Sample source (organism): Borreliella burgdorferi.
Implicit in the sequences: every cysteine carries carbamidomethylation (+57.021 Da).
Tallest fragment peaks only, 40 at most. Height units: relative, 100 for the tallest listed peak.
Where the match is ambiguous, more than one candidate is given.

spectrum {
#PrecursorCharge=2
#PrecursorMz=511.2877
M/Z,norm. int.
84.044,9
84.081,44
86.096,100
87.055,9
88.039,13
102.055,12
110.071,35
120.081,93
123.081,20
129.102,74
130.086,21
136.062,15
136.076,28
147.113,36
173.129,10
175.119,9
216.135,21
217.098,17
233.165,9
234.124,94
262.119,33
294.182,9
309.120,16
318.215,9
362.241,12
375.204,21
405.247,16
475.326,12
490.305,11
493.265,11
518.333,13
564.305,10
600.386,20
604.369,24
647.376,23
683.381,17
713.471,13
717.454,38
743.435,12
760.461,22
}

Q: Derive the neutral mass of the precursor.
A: 1020.561 Da, obtained as 2 × (m/z − 1.00728).

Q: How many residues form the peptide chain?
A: A total of 9 residues.

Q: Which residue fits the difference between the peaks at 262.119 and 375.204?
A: The gap equals 113.085 and corresponds to leucine or isoleucine (L/I), which has a residue mass of 113.084.

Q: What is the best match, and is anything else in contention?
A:
1. FNIGN[Deamidated]ISKK - 99%

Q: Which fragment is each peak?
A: Imm-L/I = 86.096; a2 = 234.124; Imm-F = 120.081; y1-H2O = 129.102; Imm-K-NH3 = 84.081; y1 = 147.113; b2 = 262.119; y6 = 647.376; y7 = 760.461; b3 = 375.204; internal SK = 216.135; y1-NH3 = 130.086; y4 = 475.326; y7-NH3 = 743.435; y3 = 362.241; Imm-N = 87.055

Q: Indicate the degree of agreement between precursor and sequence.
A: Against the calculated m/z of 511.2875, the error is +0.4 ppm.

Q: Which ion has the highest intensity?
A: m/z 86.096: Imm-L/I, the immonium ion of leucine or isoleucine.